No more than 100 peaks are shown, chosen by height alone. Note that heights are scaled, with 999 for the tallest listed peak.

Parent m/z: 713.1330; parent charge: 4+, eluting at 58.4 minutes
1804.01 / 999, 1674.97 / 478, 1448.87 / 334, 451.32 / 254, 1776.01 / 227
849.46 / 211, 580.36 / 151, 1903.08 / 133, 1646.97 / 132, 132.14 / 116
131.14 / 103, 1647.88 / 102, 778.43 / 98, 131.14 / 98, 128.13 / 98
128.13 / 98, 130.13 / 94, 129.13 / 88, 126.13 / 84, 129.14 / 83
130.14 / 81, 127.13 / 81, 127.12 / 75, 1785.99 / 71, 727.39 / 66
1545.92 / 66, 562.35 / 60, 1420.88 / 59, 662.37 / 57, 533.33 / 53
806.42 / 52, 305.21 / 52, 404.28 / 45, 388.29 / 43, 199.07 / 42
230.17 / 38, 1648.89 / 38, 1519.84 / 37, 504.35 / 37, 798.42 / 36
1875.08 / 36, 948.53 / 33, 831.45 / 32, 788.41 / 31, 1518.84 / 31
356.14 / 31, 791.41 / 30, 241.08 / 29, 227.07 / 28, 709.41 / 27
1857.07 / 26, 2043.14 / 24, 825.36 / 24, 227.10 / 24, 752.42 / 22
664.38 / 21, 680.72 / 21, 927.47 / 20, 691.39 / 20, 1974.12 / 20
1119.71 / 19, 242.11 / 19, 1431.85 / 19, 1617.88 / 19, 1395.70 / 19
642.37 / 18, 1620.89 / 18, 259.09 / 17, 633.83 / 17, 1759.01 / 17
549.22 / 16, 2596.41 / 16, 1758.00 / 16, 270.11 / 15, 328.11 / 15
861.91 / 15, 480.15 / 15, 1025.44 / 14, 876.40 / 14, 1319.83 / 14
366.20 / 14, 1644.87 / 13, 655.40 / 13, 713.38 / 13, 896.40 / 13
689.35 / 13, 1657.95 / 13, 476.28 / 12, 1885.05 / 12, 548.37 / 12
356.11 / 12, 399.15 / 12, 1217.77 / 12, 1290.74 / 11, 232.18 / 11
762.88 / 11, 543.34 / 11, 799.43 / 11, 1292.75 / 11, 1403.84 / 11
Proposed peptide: (tmtpro)-K(tmtpro)RPEVTEPEEVAS(ph)EEK(tmtpro) (confidence 99%)
PTMs: a TMTpro tag on the N-terminus, a TMTpro tag on K1, phosphorylation on S13 and a TMTpro tag on K16
Calculated monoisotopic mass: 2848.5041 Da
Error: -0.4 ppm
Explained intensity: 77%
Bonds covered: 11 of 15
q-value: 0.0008
Species: Mus musculus
Measured neutral mass: 2848.503 Da
Stretches of unproven order: K1-E4, V5-T6
Fragment ions: 451.32: y1 +K(tmtpro), 580.36: y2 +E, 709.41: y3 +E, 876.40: y4 +S(ph), 1119.71: b4, 1319.83: b6 +VT, 1448.87: b7 +E, 1545.92: b8 +P, 1674.97: b9 +E, 1804.01: b10 +E, 1903.08: b11 +V, 1974.12: b12 +A, 562.35: y2-H2O, 691.39: y3-H2O, 778.43: y4-H3PO4, 849.46: y5-H3PO4, 948.53: y6-H3PO4, 1431.85: b7-NH3, 1657.95: b9-NH3, 1785.99: b10-H2O, 1885.05: b11-H2O, 2043.14: b13-H3PO4, 1420.88: a7, 1646.97: a9, 1776.01: a10, 1875.08: a11, 227.10: PE internal, 241.08: EE-H2O internal, 259.09: EE internal, 356.14: EPE internal, 305.21: whole tag, 126.13: reporter ion, 127.12: reporter ion, 127.13: reporter ion, 128.13: reporter ion, 128.13: reporter ion, 129.13: reporter ion, 129.14: reporter ion, 130.13: reporter ion, 130.14: reporter ion, 131.14: reporter ion, 131.14: reporter ion, 132.14: reporter ion

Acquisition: Species sampled: Mus musculus. Experimental condition: material: chondrocytes; extract: phosphopeptide enriched (Fe-NTA); fraction: 09. Protein digestion was performed with trypsin. Spectrometer: Orbitrap Fusion Lumos.